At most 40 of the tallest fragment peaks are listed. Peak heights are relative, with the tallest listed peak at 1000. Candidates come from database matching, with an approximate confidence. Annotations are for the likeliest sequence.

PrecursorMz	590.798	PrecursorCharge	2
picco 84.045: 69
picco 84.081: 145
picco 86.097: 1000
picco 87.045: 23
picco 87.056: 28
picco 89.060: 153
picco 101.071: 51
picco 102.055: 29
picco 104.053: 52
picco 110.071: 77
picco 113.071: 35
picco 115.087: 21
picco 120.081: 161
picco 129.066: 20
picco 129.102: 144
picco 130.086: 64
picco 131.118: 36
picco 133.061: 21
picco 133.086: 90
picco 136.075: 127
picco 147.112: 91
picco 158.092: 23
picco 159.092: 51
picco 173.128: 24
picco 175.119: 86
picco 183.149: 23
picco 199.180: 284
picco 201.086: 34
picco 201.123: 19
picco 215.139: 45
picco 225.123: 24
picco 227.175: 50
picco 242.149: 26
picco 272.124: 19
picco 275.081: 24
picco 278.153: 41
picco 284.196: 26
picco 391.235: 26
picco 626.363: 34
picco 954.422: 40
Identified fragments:
147.11: y1 +K
278.15: y2 +M
391.24: y3 +L
954.42: y8
227.18: b2 +LI
284.20: b3 +G
129.10: y1-H2O
130.09: y1-NH3
199.18: a2
215.14: int TL
275.08: int NC(cam)
84.08: immonium K-NH3
86.10: immonium L/I
87.06: immonium N
104.05: immonium M
Top candidate: LIGMNC(cam)TLMK (prob. 0.99)
Modified residues: carbamidomethylation on C6
Elemental formula: C49H89N13O14S3
Calculated mass: 1179.5814 Da
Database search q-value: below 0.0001
From protein: Ribonucleoside-diphosphate reductase subunit M2 (RRM2, P31350)
Organism: Homo sapiens
Observed mass: 1179.581 Da
Residues whose order the peaks leave open: M4-T7

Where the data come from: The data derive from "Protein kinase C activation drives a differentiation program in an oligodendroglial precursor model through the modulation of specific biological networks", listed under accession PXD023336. Organism(s): Homo sapiens. Sample conditions: strain: MO3.13 oligodendroglial cell line; material: cells; treatment: untreated control; medium: DMEM high glucose with 10% FBS. Protease used: trypsin. Instrument and fragmentation method: Q Exactive, HCD.